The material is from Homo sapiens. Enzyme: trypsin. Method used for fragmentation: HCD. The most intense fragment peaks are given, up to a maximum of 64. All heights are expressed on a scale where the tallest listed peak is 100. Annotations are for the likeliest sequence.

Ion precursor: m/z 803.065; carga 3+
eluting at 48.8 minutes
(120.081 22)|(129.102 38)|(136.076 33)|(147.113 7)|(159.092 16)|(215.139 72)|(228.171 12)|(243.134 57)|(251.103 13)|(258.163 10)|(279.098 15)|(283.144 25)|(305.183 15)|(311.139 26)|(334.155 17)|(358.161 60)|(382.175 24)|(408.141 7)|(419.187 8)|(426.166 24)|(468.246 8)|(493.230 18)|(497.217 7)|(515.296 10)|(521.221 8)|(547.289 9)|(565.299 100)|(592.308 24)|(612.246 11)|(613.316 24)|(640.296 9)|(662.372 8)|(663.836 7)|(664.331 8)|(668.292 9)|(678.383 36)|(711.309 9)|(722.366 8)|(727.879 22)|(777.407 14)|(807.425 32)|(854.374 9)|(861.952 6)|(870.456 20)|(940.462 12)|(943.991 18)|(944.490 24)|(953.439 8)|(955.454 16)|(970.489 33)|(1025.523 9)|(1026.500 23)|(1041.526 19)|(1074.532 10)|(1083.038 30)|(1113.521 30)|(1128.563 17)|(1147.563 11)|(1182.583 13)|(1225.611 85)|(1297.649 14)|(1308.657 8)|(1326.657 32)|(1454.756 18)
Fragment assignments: 147.113 y1 +K, 305.183 y3 +GT, 468.246 y4 +Y, 565.299 y5 +P, 678.383 y6 +L, 807.425 y7 +E, 970.489 y8 +Y, 1041.526 y9 +A, 1128.563 y10 +S, 1225.611 y11 +P, 613.316 y11 2+, 1326.657 y12 +T, 663.836 y12 2+, 1454.756 y13 +K, 727.879 y13 2+, 777.407 y14 2+ +V, 870.456 y15 2+ +W, 943.991 y16 2+ +F, 1025.523 y17 2+ +Y, 1083.038 y18 2+ +D, 1147.563 y19 2+ +E, 243.134 b2 +LE, 358.161 b3 +D, 521.221 b4 +Y, 668.292 b5 +F, 854.374 b6 +W, 953.439 b7 +V, 1182.583 b9 +KT, 129.102 y1-H2O, 547.289 y5-H2O, 1308.657 y12-H2O, 1074.532 y18-NH3 2+, 215.139 a2, 493.230 a4, 640.296 a5, 228.171 int VK, 251.103 int DY-CO, 279.098 int DY, 283.144 int YF-CO, 311.139 int YF, 334.155 int FW, 408.141 int EDY, 426.166 int DYF, 497.217 int YFW, 515.296 int WVKT, 612.246 int DYFW, 120.081 imm F, 136.076 imm Y, 159.092 imm W, 664.331 y12 2+ M+1, 944.490 y16 2+ M+1
Plausible peptides: {"LEDYFWVKTPSAYELPYGTK": "secure"}
Mods: none; Molecular formula: C116H163N23O33; Monoisotopic mass: 2406.1784 Da; Cleavages seen: 18 of 19; Observed mass: 2406.173 Da; Order taken from the database: G18-T19